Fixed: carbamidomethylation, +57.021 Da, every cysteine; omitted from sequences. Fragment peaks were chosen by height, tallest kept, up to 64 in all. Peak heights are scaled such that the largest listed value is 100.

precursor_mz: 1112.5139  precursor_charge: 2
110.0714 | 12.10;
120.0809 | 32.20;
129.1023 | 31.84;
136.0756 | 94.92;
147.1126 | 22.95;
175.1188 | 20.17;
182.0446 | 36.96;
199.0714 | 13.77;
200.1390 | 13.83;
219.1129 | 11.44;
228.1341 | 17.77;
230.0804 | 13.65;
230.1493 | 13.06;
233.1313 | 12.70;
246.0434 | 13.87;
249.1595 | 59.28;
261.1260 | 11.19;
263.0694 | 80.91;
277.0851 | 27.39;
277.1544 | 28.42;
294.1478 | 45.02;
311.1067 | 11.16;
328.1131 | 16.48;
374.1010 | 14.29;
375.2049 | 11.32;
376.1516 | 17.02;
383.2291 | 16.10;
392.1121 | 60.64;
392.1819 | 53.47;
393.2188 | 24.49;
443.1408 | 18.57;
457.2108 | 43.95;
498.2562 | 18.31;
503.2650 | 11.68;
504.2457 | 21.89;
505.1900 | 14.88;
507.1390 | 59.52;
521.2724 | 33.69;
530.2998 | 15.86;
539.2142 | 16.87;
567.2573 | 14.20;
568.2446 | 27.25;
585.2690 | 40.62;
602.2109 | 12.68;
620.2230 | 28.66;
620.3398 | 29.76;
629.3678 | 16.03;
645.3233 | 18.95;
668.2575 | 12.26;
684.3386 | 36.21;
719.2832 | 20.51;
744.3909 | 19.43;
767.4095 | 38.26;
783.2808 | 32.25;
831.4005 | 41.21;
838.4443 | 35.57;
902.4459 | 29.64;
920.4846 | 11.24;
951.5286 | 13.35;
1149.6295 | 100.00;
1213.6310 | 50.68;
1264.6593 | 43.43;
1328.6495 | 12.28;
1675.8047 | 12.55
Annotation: 147.1126: y1 | 294.1478: y2 | 457.2108: y3 | 585.2690: y4 | 684.3386: y5 | 831.4005: y6 | 902.4459: y7 | 1213.6310: y10 | 1328.6495: y11 | 277.1544: b2 | 392.1819: b3 | 539.2142: b4 | 668.2575: b5 | 783.2808: b6 | 129.1023: y1-H2O | 230.1493: y2-CH4SO | 521.2724: y4-CH4SO | 567.2573: y4-H2O | 568.2446: y4-NH3 | 620.3398: y5-CH4SO | 767.4095: y6-CH4SO | 838.4443: y7-CH4SO | 951.5286: y8-CH4SO | 1149.6295: y10-CH4SO | 1264.6593: y11-CH4SO | 719.2832: b6-CH4SO | 249.1595: a2 | 374.1010: int(DM[+15.9949]E-H2O) | 375.2049: int(FVQ) | 376.1516: int(LDM[+15.9949]) | 383.2291: int(PTLA) | 392.1121: int(DM[+15.9949]E) | 507.1390: int(DM[+15.9949]ED) | 530.2998: int(PTLAF) | 629.3678: int(PTLAFV) | 120.0809: immonium F | 136.0756: immonium Y
Likeliest peptide: YLDM[+15.9949]EDIDPTLAFVQYM[+15.9949]K
Match probability: 99%
Modifications: oxidation on M4 and oxidation on M17
Chemical formula: C100H150N20O33S2
Precursor error: +0.8 ppm
Cleavages seen: 14 of 17
Neutral mass: 2223.013 Da

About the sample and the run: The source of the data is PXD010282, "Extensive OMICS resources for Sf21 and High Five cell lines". The study's record names Spodoptera frugiperda and Trichoplusia ni. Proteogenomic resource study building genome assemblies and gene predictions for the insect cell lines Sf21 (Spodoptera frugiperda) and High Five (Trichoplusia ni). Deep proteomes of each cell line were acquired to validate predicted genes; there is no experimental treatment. Sample details: strain: Sf21; material: cells; extract: tryptic peptides, high pH reversed-phase prefractionated; method: MaxQuant Andromeda peak list, HCD FTMS. Digestion: trypsin. Peaks come from MaxQuant's processed lists, in which most multiply charged fragments are given as 1+.